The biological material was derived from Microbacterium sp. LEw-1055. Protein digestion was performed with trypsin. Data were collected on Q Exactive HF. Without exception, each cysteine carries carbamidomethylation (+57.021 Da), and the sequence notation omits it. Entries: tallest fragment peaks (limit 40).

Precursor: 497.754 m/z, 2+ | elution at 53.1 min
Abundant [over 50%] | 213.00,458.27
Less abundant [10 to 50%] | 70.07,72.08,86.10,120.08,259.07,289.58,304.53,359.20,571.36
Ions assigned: 70.07 -> Imm-P; 72.08 -> Imm-V; 86.10 -> Imm-L/I; 120.08 -> Imm-F; 259.07 -> b2-18; 359.20 -> y3; 458.27 -> y4; 571.36 -> y5
Hits: {"M[Oxidation]EFIVPSR": "90%"}
Mods: oxidation on M1; Elemental formula: C44H71N11O13S; Matched intensity: 67%; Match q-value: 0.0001; Measured neutral mass: 993.493 Da